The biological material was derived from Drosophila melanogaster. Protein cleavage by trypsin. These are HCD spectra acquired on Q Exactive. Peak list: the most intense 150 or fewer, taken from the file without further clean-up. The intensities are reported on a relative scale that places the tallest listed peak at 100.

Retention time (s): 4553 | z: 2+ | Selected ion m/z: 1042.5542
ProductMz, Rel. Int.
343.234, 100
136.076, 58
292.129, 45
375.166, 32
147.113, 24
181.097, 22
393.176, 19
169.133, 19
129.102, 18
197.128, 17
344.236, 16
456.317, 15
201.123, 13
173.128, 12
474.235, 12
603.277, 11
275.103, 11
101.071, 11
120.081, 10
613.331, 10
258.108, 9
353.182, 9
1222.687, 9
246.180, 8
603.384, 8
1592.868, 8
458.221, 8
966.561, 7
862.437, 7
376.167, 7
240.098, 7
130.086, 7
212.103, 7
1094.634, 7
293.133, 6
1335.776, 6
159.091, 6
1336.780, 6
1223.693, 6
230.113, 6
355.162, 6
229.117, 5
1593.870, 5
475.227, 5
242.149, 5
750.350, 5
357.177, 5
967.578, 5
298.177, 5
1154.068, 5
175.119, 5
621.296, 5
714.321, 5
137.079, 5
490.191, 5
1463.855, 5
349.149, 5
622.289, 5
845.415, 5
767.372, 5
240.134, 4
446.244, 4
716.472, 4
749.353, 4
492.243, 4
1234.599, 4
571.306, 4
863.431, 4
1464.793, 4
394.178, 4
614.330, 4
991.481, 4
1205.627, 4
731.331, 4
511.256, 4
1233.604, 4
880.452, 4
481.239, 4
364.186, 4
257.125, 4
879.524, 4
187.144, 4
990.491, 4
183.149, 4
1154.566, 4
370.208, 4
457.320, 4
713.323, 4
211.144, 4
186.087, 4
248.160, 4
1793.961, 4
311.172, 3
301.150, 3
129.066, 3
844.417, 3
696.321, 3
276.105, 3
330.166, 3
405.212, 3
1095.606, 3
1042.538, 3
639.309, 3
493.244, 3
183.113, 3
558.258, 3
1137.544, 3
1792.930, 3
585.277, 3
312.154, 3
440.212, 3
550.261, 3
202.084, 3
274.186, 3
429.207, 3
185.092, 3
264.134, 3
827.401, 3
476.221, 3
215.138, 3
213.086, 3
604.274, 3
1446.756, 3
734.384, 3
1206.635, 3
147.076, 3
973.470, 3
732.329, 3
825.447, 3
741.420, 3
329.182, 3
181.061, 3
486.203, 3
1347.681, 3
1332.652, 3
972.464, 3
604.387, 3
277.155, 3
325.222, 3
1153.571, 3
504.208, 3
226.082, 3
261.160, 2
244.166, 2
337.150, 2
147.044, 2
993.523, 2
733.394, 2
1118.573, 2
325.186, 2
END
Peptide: YQTVEQLQQSYLFIPVK (99%)
Modifications: none | Chemical formula: C98H150N22O28 | Matched intensity: 70% | Bond coverage: 15 of 16 | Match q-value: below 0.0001 | Protein match: ATP-dependent RNA helicase DDX47 (pths, Q9VIF6) | Protein positions: 269-285 | Taxon: Drosophila melanogaster | Neutral mass: 2083.094 Da | Residues the ladder does not order: Y1-Q2
Interpreted peaks:
* 343.234 = y3
* 136.076 = imm(Y)
* 292.129 = b2
* 375.166 = b3-H2O
* 147.113 = y1
* 393.176 = b3
* 169.133 = int PV-CO
* 129.102 = y1-H2O
* 197.128 = int PV
* 344.236 = y3 M+1
* 456.317 = y4
* 201.123 = int TV
* 173.128 = int TV-CO
* 474.235 = b4-H2O
* 603.277 = b5-H2O
* 275.103 = b2-NH3
* 101.071 = imm(Q)
* 120.081 = imm(F)
* 258.108 = int EQ
* 1222.687 = y10
* 246.180 = y2
* 603.384 = y5
* 1592.868 = y13
* 458.221 = int QTVE
* 966.561 = y8
* 862.437 = b7
* 376.167 = b3-H2O M+1
* 240.098 = int EQ-H2O
* 130.086 = y1-NH3
* 212.103 = int QT-H2O
* 1094.634 = y9
* 293.133 = b2 M+1
* 1335.776 = y11
* 1336.780 = y11 M+1
* 1223.693 = y10 M+1
* 230.113 = int QT
* 229.117 = int VE
* 1593.870 = y13 M+1
* 475.227 = b4-NH3
* 242.149 = int QL
* 357.177 = int VEQ
* 621.296 = b5
* 137.079 = imm(Y) M+1
* 845.415 = b7-NH3
* 716.472 = y6
* 749.353 = b6
* 492.243 = b4
* 394.178 = b3 M+1
* 731.331 = b6-H2O
* 511.256 = int SYLF
* 364.186 = int SYL
* 257.125 = int QQ
* 879.524 = y7
* 990.491 = b8
* 183.149 = int IP-CO
* 370.208 = int QLQ
* 457.320 = y4 M+1
* 211.144 = int IP
* 311.172 = int QTV-H2O
* 844.417 = b7-H2O
* 276.105 = b2-NH3 M+1
* 330.166 = int TVE
* 183.113 = int TV-H2O
* 312.154 = int TVE-H2O
* 264.134 = a2
* 973.470 = b8-NH3
* 732.329 = b6-H2O M+1
* 329.182 = int QTV
* 972.464 = b8-H2O
* 604.387 = y5 M+1
* 277.155 = int YL
* 325.222 = y3-H2O
* 261.160 = int LF